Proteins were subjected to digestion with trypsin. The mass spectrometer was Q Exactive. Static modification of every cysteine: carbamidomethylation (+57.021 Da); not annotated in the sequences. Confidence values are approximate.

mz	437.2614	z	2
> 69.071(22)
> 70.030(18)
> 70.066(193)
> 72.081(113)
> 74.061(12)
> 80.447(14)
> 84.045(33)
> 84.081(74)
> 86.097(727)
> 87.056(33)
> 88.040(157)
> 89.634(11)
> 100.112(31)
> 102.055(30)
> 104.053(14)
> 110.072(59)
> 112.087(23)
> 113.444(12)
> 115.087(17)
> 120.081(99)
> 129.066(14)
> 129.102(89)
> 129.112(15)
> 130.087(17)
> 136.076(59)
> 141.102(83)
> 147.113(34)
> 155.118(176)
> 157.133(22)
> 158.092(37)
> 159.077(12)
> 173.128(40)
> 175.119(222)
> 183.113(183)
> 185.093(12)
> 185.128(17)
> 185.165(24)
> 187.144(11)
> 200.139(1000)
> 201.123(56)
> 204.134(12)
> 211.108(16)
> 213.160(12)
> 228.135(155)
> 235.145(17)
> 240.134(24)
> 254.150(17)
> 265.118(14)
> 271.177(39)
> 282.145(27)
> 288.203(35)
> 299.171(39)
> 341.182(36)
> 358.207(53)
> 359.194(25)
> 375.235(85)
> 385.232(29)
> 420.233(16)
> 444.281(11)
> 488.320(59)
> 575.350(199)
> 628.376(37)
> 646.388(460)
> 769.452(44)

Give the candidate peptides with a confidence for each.
* NIASISLR (prob. 0.99)

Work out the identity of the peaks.
immonium L/I at 86.097; a(1) at 87.056; immonium R-NH3 at 112.087; immonium R at 129.112; int IA-CO at 157.133; y(1)-NH3 at 158.092; int AS at 159.077; int SI-CO at 173.128; y(1) at 175.119; int SI-H2O at 183.113; int IA at 185.128; a(2) at 200.139; int SI at 201.123; b(2)-NH3 at 211.108; b(2) at 228.135; a(3) at 271.177; b(3)-NH3 at 282.145; y(2) at 288.203; b(3) at 299.171; y(3)-NH3 at 358.207; int ASIS at 359.194; y(3) at 375.235; y(4) at 488.320; y(5) at 575.350; y(6)-H2O at 628.376; y(6) at 646.388